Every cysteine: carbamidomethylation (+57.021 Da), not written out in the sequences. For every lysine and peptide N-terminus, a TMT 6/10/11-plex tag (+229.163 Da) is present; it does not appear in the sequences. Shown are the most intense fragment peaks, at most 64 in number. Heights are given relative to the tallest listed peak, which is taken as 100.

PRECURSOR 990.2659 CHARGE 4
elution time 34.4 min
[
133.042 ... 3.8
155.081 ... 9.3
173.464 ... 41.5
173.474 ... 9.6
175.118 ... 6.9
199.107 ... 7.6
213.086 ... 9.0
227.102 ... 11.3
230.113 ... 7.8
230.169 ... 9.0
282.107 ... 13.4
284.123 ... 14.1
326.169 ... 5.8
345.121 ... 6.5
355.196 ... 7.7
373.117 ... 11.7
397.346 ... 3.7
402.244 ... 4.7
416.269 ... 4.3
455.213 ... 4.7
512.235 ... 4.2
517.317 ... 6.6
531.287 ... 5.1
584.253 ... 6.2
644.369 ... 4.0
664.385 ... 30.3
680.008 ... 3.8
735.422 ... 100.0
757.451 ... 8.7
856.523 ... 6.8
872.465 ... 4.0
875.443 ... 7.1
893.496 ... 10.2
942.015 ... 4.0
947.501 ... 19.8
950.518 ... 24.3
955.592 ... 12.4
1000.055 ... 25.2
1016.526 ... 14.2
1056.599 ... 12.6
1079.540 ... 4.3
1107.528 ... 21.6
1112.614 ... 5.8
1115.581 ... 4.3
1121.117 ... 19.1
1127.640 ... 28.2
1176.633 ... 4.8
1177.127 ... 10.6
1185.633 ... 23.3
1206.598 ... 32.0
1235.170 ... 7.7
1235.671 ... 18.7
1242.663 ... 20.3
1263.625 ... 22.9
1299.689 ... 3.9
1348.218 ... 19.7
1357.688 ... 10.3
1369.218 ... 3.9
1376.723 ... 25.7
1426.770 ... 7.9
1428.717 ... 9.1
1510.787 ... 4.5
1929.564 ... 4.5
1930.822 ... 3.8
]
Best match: SVTFAPDCVGPEVEEIVNKADN[+0.9840]GDVVLLENLR
Match confidence: secure
Mods: deamidation on N22 | Formula: C167[13C]8H283N41[15N]2O58S | Monoisotopic mass: 3957.0447 Da | Bonds covered: 27 of 31 | Source protein: Phosphoglycerate kinase (CTHT_0037370, G0S7X8) | Protein positions: 92-123 | Taxon: Chaetomium thermophilum | Neutral mass: 3957.034 Da
Annotated peaks:
m/z 133.04: C(cam) immonium
m/z 155.08: int(GP)
m/z 175.12: y1
m/z 199.11: int(PE-CO)
m/z 213.09: int(PD)
m/z 227.10: int(PE)
m/z 230.17: whole tag
m/z 284.12: int(APD)
m/z 326.17: int(PEV)
m/z 373.12: int(PDC)
m/z 402.24: y3
m/z 416.27: b2
m/z 455.21: int(PEVE)
m/z 517.32: b3
m/z 531.29: y4
m/z 584.25: int(PEVEE)
m/z 644.37: y5
m/z 664.39: b4
m/z 735.42: b5
m/z 757.45: y6
m/z 856.52: y7
m/z 893.50: y14++
m/z 947.50: b7
m/z 950.52: y15++
m/z 955.59: y8
m/z 1000.06: y16++
m/z 1056.60: y17++
m/z 1079.54: a8
m/z 1107.53: b8
m/z 1121.12: y18++
m/z 1127.64: y10
m/z 1176.63: y19-H2O++
m/z 1177.13: y19-NH3++
m/z 1185.63: y19++
m/z 1206.60: b9
m/z 1235.17: y20++
m/z 1235.67: y20++ isotope
m/z 1242.66: y11
m/z 1263.63: b10
m/z 1299.69: y21++
m/z 1348.22: y22++
m/z 1357.69: y12
m/z 1376.72: y23++
m/z 1428.72: y13

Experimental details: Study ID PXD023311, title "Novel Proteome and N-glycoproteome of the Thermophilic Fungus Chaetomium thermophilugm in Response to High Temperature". The sample was prepared from Thermochaetoides thermophila. Proteins were digested with trypsin. Acquired on Q Exactive Plus with HCD.